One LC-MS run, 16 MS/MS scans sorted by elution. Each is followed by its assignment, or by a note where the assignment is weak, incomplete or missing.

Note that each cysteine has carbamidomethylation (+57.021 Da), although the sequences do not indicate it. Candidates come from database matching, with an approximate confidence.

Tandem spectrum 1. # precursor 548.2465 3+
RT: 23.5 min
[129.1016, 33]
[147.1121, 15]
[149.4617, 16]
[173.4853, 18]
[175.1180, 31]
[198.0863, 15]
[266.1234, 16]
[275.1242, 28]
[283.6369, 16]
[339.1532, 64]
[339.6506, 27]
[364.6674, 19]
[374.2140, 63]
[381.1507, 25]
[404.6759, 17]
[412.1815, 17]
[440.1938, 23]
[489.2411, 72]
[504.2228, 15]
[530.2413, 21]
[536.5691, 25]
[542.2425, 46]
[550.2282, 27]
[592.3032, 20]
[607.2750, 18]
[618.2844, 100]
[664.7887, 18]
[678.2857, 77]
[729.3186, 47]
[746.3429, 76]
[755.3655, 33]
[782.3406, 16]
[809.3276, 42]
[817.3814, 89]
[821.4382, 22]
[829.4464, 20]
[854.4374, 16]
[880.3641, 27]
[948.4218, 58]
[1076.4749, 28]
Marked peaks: 175.1180 (y1+ +R) | 374.2140 (y3+ +AQ) | 489.2411 (y4+ +D) | 618.2844 (y5+ +E) | 746.3429 (y6+ +Q) | 817.3814 (y7+ +A) | 948.4218 (y8+ +M) | 1076.4749 (y9+ +Q) | 607.2750 (y10++ +H) | 664.7887 (y11++ +N[+0.9840]) | 729.3186 (y6-NH3+) | 364.6674 (y6-H2O++) | 198.0863 (b2-H2O+) | 412.1815 (b4-H2O+) | 550.2282 (b5-NH3+) | 275.1242 (b5-H2O++) | 678.2857 (b6-NH3+) | 339.1532 (b6-H2O++) | 339.6506 (b6-NH3++) | 809.3276 (b7-NH3+) | 404.6759 (b7-H2O++) | 880.3641 (b8-NH3+) | 440.1938 (b8-H2O++) | 504.2228 (b9-H2O++) | 542.2425 (precursor-H2O+++) | 266.1234 (internal-HQ) | 381.1507 (internal-N[+0.9840]HQ)
Putative peptide: QSVN[+0.9840]HQMAQEDAQR
Estimated confidence: firm
Precursor error: +0.7 ppm; Protein match: Annexin A7 (Anxa7, Q07076); Species: Mus musculus; Order taken from the database: Q1-V3, A12-Q13

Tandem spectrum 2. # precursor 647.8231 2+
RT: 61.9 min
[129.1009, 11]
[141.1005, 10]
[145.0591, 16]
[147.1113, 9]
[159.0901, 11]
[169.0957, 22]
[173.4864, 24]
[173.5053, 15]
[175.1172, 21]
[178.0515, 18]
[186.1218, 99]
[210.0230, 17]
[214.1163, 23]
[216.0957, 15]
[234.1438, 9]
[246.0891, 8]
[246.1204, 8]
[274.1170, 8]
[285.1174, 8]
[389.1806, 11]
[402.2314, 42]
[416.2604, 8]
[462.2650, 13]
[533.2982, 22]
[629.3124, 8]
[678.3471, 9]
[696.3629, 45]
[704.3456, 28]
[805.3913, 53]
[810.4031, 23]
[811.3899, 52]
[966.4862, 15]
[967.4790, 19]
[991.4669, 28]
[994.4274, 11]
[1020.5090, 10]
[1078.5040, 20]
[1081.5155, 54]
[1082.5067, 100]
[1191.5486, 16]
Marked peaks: 175.1172 (y1+ +R) | 462.2650 (y4+ +SVT) | 533.2982 (y5+ +A) | 696.3629 (y6+ +Y) | 810.4031 (y7+ +N) | 966.4862 (y9+ +GV) | 1081.5155 (y10+ +N[+0.9840]) | 214.1163 (b2+ +NV) | 678.3471 (y6-H2O+) | 186.1218 (a2+)
Putative peptide: NVN[+0.9840]GVNYASVTR
Estimated confidence: tentative
Other candidates: NVNGVN[+0.9840]YASVTR - tentative
These differ only in where the modification sits.
Protein match: Cathepsin Z (Ctsz, Q9WUU7); Species: Mus musculus

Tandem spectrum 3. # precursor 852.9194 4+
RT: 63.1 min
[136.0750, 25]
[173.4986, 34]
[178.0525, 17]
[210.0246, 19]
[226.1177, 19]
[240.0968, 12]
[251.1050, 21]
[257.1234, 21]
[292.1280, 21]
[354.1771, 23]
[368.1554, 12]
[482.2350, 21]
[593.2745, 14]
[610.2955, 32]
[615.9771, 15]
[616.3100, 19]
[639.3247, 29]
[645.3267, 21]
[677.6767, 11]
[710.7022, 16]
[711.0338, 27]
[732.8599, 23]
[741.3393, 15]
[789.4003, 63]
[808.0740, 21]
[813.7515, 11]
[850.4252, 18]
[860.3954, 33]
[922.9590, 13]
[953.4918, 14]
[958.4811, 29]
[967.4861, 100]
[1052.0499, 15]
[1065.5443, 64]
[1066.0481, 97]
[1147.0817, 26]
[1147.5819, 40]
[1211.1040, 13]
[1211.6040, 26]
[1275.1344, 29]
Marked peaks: 251.1050 (y2+ +MT) | 860.3954 (y7+) | 732.8599 (b12++) | 789.4003 (b13++ +I) | 967.4861 (b17++) | 645.3267 (b17+++) | 677.6767 (b18+++ +P) | 1065.5443 (b19++ +V) | 710.7022 (b19+++) | 1147.0817 (b20++ +Y) | 1211.1040 (b21++ +Q) | 1275.1344 (b22++ +Q) | 850.4252 (b22+++) | 922.9590 (b16-H2O++) | 958.4811 (b17-H2O++) | 226.1177 (internal-QP) | 257.1234 (internal-QQ) | 292.1280 (internal-YQ) | 354.1771 (internal-QQP) | 482.2350 (internal-QQQP) | 610.2955 (internal-PQQQQ) | 616.3100 (internal-PVYQQ) | 741.3393 (internal-PQQQQM) | 136.0750 (Imm-Y) | 711.0338 (b19+++ iso1) | 1066.0481 (b19++ iso1) | 1147.5819 (b20++ iso1) | 1211.6040 (b21++ iso1)
Putative peptide: RPTEQQQPQPHHIPTSAPVYQQPQQQQMT
Estimated confidence: good
Precursor error: +1.6 ppm; Protein match: LIM and SH3 domain protein 1 (Lasp1, Q61792); Species: Mus musculus; Order taken from the database: R1-H12, P14-A17, P23-Q27, M28-T29

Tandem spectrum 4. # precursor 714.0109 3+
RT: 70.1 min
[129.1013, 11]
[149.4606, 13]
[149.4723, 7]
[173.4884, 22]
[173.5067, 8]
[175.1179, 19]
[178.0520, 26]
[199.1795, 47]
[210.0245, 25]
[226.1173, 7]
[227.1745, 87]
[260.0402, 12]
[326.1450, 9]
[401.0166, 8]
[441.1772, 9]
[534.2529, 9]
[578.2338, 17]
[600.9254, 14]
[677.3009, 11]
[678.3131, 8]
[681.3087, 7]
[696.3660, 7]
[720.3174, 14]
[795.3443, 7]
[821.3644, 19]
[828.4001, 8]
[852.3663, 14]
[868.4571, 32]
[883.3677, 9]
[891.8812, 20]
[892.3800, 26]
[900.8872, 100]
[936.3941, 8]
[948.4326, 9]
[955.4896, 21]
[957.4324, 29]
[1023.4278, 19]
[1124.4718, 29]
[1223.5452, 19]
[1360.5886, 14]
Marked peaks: 175.1179 (y1+ +R) | 534.2529 (y4+ +TEE) | 720.3174 (y6+ +GE) | 821.3644 (y7+ +T) | 936.3941 (y8+ +D) | 1023.4278 (y9+ +S) | 1124.4718 (y10+ +T) | 1223.5452 (y11+ +V) | 1360.5886 (y12+ +H) | 795.3443 (y14++ +N[+0.9840]N) | 852.3663 (y15++ +N) | 900.8872 (y16++ +P) | 600.9254 (y16+++) | 957.4324 (y17++ +L) | 227.1745 (b2+ +IL) | 891.8812 (y16-H2O++) | 892.3800 (y16-NH3++) | 948.4326 (y17-H2O++) | 199.1795 (a2+) | 441.1772 (internal-PNN[+0.9840]N) | 578.2338 (internal-PNN[+0.9840]NH) | 677.3009 (internal-PNN[+0.9840]NHV)
Putative peptide: ILLPNN[+0.9840]NHVTSDTGETEER
Estimated confidence: tentative
Other candidates: ILLPNNN[+0.9840]HVTSDTGETEER - tentative; ILLPN[+0.9840]NNHVTSDTGETEER - speculative
These differ only in where the modification sits.
Protein match: Protein PML (Pml, Q60953); Species: Mus musculus

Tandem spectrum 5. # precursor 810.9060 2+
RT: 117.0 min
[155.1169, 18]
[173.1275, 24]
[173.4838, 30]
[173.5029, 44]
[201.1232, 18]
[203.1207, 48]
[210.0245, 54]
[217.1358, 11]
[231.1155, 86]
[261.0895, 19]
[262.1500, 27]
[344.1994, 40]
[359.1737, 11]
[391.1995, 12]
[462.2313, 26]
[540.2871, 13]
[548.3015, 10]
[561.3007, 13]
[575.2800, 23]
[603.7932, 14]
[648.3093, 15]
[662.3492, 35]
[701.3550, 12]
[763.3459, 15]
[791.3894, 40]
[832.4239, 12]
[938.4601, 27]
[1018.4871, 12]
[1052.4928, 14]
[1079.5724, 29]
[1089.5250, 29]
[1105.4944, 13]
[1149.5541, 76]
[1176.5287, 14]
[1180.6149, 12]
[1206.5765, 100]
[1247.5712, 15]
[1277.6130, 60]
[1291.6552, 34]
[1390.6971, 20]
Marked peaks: 262.1500 (y2+ +SR) | 391.1995 (y3+ +E) | 462.2313 (y4+ +A) | 561.3007 (y5+ +V) | 662.3492 (y6+ +T) | 791.3894 (y7+ +E) | 938.4601 (y8+ +F) | 1052.4928 (y9+ +N) | 1149.5541 (y10+ +P) | 575.2800 (y10++) | 1206.5765 (y11+ +G) | 603.7932 (y11++) | 1277.6130 (y12+ +A) | 1390.6971 (y13+ +L) | 231.1155 (b2+ +VM) | 344.1994 (b3+ +L) | 203.1207 (a2+) | 173.1275 (internal-TV-CO) | 201.1232 (internal-TV) | 359.1737 (internal-PNF)
Putative peptide: VMLAGPNFETVAESR
Estimated confidence: firm
Precursor error: -0.2 ppm; Order taken from the database: V1-M2, S14-R15

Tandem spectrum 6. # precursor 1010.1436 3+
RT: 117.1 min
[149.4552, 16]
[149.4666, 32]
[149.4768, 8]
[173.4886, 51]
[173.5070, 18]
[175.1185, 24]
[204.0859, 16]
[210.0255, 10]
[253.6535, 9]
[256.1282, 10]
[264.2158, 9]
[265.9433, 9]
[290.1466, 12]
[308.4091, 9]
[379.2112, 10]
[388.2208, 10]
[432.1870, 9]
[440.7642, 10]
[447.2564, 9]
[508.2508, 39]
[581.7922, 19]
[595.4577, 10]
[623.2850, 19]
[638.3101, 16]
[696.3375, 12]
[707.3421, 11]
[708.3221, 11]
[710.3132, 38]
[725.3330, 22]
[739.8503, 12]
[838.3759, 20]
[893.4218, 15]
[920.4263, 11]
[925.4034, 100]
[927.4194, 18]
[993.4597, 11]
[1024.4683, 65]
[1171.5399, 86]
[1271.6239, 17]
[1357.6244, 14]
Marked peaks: 175.1185 (y1+ +R) | 290.1466 (y2+ +D) | 508.2508 (y4+ +AF) | 623.2850 (y5+ +D) | 710.3132 (y6+ +S) | 838.3759 (y7+ +Q) | 925.4034 (y8+ +S) | 1024.4683 (y9+ +V) | 1171.5399 (y10+ +F) | 1357.6244 (y12+ +SV) | 379.2112 (b3+ +QLH) | 638.3101 (b5+ +QM) | 725.3330 (b6+ +S) | 893.4218 (b8+ +PA) | 707.3421 (b6-H2O+) | 708.3221 (b6-NH3+) | 581.7922 (b11-H2O++) | 696.3375 (b14-H2O++) | 739.8503 (b15-H2O++) | 920.4263 (b19-NH3++) | 993.4597 (b20-H2O++) | 256.1282 (internal-SPA)
Putative peptide: QLHQMSPASLSAGTSSSSVFVSQSDAFDR via the M+1 peak
Estimated confidence: firm
Protein match: Proto-oncogene c-Rel (Rel, P15307); Species: Mus musculus; Order taken from the database: Q1-H3, Q4-M5, P7-A8, S9-S17, S18-V19, A26-F27

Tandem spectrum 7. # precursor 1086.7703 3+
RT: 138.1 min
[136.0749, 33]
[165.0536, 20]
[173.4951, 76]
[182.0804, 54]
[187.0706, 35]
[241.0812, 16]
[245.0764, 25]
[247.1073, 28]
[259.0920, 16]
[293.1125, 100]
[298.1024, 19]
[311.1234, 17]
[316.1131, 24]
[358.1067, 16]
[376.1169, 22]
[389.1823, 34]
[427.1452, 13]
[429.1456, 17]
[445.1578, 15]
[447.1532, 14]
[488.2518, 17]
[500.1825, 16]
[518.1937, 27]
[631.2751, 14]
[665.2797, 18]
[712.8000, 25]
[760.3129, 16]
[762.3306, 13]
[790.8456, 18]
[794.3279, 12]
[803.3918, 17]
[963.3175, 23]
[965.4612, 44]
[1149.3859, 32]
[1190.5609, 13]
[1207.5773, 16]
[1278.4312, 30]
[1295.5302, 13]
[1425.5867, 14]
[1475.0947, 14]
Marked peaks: 182.0804 (y1+ +Y) | 311.1234 (y2+ +E) | 963.3175 (y8+) | 1149.3859 (y10+ +GE) | 1278.4312 (y11+ +E) | 245.0764 (b2+ +ED) | 376.1169 (b3+ +M) | 447.1532 (b4+ +A) | 518.1937 (b5+ +A) | 631.2751 (b6+ +L) | 760.3129 (b7+ +E) | 1295.5302 (b11+) | 712.8000 (b12++ +E) | 762.3306 (b13++ +V) | 790.8456 (b14++ +G) | 293.1125 (y2-H2O+) | 358.1067 (b3-H2O+) | 429.1456 (b4-H2O+) | 500.1825 (b5-H2O+) | 187.0706 (internal-EG) | 241.0812 (internal-EE-H2O) | 259.0920 (internal-EE) | 298.1024 (internal-EGE-H2O) | 316.1131 (internal-EGE) | 445.1578 (internal-EGEE) | 136.0749 (Imm-Y)
Putative peptide: EDMAALEKDYEEVGVDSVEGEGEEEGEEY + a sodium ion in place of a proton (+21.982 Da) (site open)
Estimated confidence: good

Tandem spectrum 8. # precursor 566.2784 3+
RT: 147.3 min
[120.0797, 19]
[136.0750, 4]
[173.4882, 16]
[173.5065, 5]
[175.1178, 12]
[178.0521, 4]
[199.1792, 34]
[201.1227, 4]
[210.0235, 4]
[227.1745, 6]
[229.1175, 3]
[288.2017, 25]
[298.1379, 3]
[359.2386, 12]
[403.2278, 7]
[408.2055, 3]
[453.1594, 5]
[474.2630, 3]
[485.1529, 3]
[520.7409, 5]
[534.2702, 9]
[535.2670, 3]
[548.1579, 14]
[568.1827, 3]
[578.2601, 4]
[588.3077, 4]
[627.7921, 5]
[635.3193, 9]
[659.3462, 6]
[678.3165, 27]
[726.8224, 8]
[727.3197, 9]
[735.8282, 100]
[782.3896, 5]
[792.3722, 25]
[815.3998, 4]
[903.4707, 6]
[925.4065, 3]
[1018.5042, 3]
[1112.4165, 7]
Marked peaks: 175.1178 (y1+ +R) | 359.2386 (y3+ +IA) | 474.2630 (y4+ +D) | 588.3077 (y5+ +N) | 659.3462 (y6+ +A) | 903.4707 (y8+ +ML) | 520.7409 (y9++ +D[+21.9819]) | 578.2601 (y10++ +D) | 627.7921 (y11++ +V) | 678.3165 (y12++ +T) | 735.8282 (y13++ +D) | 792.3722 (y14++ +L) | 227.1745 (b2+ +LL) | 925.4065 (b8+) | 726.8224 (y13-H2O++) | 727.3197 (y13-NH3++) | 199.1792 (a2+) | 201.1227 (internal-TV) | 229.1175 (internal-LD) | 453.1594 (internal-TVDD[+21.9819])
Putative peptide: LLDTVDDMLANDIAR plus a sodium ion in place of a proton (+21.982 Da), site not determined
Estimated confidence: good
Protein match: EH domain-containing protein 1 (Ehd1, Q9WVK4); Species: Mus musculus

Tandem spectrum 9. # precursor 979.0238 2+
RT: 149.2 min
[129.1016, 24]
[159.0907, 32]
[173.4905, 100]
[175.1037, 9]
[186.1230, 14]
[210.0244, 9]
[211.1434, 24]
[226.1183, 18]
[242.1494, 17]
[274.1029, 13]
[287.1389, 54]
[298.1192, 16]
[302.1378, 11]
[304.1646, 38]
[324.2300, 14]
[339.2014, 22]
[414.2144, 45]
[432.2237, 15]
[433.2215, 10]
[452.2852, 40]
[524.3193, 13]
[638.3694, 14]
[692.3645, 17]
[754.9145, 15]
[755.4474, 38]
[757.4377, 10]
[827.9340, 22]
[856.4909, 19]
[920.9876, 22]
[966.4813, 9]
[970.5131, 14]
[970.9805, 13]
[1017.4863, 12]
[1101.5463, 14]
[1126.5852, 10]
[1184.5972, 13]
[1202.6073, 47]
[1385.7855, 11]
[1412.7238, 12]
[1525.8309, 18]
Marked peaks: 304.1646 (y2+ +WV) | 432.2237 (y3+ +Q) | 755.4474 (y6+ +PLL) | 856.4909 (y7+ +T) | 186.1230 (b2+ +GK) | 524.3193 (b5+ +PQI) | 1101.5463 (b11+) | 1202.6073 (b12+ +T) | 1412.7238 (b14+ +PL) | 1525.8309 (b15+ +L) | 414.2144 (y3-H2O+) | 1184.5972 (b12-H2O+) | 754.9145 (b15-NH3++) | 970.5131 (precursor-NH3++) | 324.2300 (internal-PLL) | 339.2014 (internal-PQI) | 452.2852 (internal-PLLQ) | 638.3694 (internal-PLLQW) | 159.0907 (Imm-W)
Putative peptide: GKPQISTSSSQTPLLQWV
Estimated confidence: good
Precursor error: +0.7 ppm; Protein match: Heme oxygenase 1 (Hmox1, P14901); Species: Mus musculus; Order taken from the database: G1-K2, P3-I5, S6-Q11, P13-L14, W17-V18

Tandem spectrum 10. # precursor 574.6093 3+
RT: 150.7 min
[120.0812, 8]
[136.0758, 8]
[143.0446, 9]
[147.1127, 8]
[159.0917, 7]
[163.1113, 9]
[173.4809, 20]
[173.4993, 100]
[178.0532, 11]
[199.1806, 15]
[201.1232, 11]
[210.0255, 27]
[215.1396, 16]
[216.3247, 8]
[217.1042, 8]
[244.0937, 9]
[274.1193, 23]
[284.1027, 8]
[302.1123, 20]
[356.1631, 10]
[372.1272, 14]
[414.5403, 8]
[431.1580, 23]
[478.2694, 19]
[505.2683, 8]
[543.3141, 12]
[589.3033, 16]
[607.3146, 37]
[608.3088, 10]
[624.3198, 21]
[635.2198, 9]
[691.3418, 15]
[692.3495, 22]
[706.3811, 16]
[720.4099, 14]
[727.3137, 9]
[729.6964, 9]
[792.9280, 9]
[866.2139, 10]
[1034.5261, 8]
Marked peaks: 147.1127 (y1+ +K) | 478.2694 (y4+ +AM[+15.9949]I) | 607.3146 (y5+ +E) | 706.3811 (y6+ +V) | 589.3033 (y10++) | 302.1123 (b2+ +DW) | 431.1580 (b3+ +E) | 543.3141 (y5-CH4SO+) | 284.1027 (b2-H2O+) | 274.1193 (a2+) | 159.0917 (Imm-W)
Putative peptide: DWEIEVDQVEAM[+15.9949]IK via the M+1 peak
Estimated confidence: firm
Protein match: Interferon-inducible GTPase 1 (Iigp1, Q9QZ85); Species: Mus musculus; Order taken from the database: D1-W2, E5-Q8, A11-I13

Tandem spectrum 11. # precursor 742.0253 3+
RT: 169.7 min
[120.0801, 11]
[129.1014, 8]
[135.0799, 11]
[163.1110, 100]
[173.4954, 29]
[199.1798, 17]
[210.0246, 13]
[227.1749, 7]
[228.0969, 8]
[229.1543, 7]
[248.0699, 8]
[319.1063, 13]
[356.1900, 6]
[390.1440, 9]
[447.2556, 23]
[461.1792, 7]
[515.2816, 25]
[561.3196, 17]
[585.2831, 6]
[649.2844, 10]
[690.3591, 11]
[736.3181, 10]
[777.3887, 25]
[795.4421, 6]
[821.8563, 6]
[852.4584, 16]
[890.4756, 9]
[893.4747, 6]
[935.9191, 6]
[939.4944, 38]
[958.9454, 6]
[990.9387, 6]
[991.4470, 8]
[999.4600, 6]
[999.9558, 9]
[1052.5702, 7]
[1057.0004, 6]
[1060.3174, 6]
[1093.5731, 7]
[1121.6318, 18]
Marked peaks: 649.2844 (y5+) | 736.3181 (y6+ +S) | 821.8563 (y13++) | 999.4600 (y16++ +QNI) | 227.1749 (b2+ +IL) | 1093.5731 (b9+) | 129.1014 (y1-H2O+) | 585.2831 (y5-CH4SO+) | 990.9387 (y16-NH3++) | 199.1798 (a2+) | 120.0801 (Imm-F) | 991.4470 (y16-NH3++ iso1) | 999.9558 (y16++ iso1)
Putative peptide: ILQNIQVFDFTFSPEEM[+15.9949]K with a sodium ion in place of a proton (+21.982 Da); the site is not settled
Estimated confidence: tentative

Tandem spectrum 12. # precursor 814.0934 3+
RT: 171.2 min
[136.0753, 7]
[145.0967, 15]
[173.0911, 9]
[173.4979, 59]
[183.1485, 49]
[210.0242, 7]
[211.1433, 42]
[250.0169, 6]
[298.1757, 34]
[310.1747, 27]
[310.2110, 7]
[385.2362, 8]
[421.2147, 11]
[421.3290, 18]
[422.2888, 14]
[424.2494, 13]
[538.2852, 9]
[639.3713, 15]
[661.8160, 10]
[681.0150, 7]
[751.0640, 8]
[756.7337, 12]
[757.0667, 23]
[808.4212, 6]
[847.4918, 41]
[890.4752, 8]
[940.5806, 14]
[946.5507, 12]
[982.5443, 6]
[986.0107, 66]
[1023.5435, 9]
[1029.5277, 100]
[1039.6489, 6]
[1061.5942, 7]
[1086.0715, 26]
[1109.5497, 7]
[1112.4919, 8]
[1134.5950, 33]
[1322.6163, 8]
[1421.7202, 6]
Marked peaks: none
Putative peptide: unidentified

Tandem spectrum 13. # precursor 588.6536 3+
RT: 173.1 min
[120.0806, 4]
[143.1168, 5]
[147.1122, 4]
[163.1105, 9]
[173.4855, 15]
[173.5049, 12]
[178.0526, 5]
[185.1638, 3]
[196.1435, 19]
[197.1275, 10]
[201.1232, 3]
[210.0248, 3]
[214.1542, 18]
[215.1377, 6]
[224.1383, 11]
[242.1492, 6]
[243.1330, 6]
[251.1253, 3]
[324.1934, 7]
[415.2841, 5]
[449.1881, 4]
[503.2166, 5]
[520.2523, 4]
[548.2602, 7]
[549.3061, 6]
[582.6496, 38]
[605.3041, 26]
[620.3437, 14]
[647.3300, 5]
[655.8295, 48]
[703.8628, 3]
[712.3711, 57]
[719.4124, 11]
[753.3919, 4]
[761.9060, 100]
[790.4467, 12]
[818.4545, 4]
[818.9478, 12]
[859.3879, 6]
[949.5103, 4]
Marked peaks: 449.1881 (y3+ +NCR) | 548.2602 (y4+ +V) | 647.3300 (y5+ +V) | 520.2523 (y8++ +LE[+21.9819]Q) | 605.3041 (y10++ +GI) | 655.8295 (y11++ +T) | 712.3711 (y12++ +L) | 761.9060 (y13++ +V) | 818.4545 (y14++ +I) | 242.1492 (b2+ +QI) | 703.8628 (y12-NH3++) | 753.3919 (y13-NH3++) | 224.1383 (b2-H2O+) | 324.1934 (b3-NH3+) | 214.1542 (a2+) | 582.6496 (precursor-H2O+++) | 197.1275 (internal-LT-H2O) | 215.1377 (internal-LT)
Putative peptide: QIVLTGILEQVVNCR + a sodium ion in place of a proton (+21.982 Da) (site open)
Estimated confidence: good
Protein match: Vacuolar protein sorting-associated protein 35 (Vps35, Q9EQH3); Species: Mus musculus

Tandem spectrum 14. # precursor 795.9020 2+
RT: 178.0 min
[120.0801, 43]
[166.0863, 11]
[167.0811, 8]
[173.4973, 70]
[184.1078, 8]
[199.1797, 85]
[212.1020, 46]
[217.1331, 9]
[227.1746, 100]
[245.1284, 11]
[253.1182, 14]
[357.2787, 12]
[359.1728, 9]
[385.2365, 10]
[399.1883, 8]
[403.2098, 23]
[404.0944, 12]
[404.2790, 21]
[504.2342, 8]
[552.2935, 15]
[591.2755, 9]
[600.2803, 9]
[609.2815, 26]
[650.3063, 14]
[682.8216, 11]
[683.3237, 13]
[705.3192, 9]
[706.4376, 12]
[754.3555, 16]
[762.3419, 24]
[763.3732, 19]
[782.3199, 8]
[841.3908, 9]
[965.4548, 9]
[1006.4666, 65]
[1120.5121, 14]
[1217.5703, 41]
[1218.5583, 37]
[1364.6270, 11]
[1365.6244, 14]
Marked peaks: 166.0863 (y1+ +F) | 253.1182 (y2+ +S) | 705.3192 (y6+) | 762.3419 (y7+ +G) | 1006.4666 (y9+ +PF) | 1120.5121 (y10+ +N) | 1217.5703 (y11+ +P) | 609.2815 (y11++) | 1364.6270 (y12+ +F) | 682.8216 (y12++) | 227.1746 (b2+ +LI) | 600.2803 (y11-H2O++) | 199.1797 (a2+) | 184.1078 (internal-PN-CO) | 212.1020 (internal-PN) | 217.1331 (internal-FP-CO) | 245.1284 (internal-FP) | 359.1728 (internal-FPN) | 552.2935 (internal-PFGHL) | 650.3063 (internal-PNPFGH) | 120.0801 (Imm-F) | 683.3237 (y12++ iso1) | 1365.6244 (y12+ iso1)
Putative peptide: LIFPNPFGHLSDSF
Estimated confidence: firm
Precursor error: +1.0 ppm; Protein match: Sequestosome-1 (Sqstm1, Q64337); Species: Mus musculus; Order taken from the database: P6-F7, H9-D12

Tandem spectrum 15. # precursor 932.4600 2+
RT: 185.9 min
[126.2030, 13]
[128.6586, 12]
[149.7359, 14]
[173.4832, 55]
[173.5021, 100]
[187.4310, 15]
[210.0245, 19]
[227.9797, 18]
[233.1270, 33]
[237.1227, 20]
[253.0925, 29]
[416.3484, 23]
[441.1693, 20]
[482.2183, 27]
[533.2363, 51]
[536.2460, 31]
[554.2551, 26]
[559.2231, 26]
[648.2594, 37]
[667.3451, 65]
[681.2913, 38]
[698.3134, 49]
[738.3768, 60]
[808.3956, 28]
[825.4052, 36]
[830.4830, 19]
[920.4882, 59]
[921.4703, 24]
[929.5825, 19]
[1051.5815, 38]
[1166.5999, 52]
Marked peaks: 237.1227 (y2+ +AF) | 698.3134 (y6+) | 253.0925 (b2+ +DH) | 441.1693 (b4+ +TS) | 554.2551 (b5+ +L) | 667.3451 (b6+ +L) | 738.3768 (b7+ +A) | 825.4052 (b8+ +S) | 1051.5815 (b10+ +IL) | 1166.5999 (b11+ +D) | 681.2913 (y6-NH3+) | 536.2460 (b5-H2O+) | 920.4882 (b9-H2O+) | 533.2363 (internal-PYSNA)
Putative peptide: DHTSLLASILDPYSNAF
Estimated confidence: firm
Precursor error: +0.2 ppm; Protein match: Macrophage mannose receptor 1 (Mrc1, Q61830); Species: Mus musculus; Order taken from the database: D1-H2, T3-S4, P12-N15, A16-F17

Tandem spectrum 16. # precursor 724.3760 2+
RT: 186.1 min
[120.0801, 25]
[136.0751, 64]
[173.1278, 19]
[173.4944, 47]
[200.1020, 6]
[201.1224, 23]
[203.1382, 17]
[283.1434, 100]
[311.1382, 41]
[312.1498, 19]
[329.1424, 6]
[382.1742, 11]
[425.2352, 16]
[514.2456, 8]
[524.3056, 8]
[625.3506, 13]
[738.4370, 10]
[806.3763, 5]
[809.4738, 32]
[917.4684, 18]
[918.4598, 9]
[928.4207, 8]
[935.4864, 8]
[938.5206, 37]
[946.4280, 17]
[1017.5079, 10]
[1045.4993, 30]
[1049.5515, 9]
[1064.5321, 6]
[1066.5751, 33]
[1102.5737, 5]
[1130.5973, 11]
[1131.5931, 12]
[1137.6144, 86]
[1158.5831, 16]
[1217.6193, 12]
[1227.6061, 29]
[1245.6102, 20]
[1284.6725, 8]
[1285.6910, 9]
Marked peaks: none
Putative peptide: unassigned

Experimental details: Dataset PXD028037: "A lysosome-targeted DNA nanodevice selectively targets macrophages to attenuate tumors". Biological source: Mus musculus. Proteins were cut into peptides with trypsin. The spectra come from Orbitrap Fusion Lumos, and fragmentation was by HCD.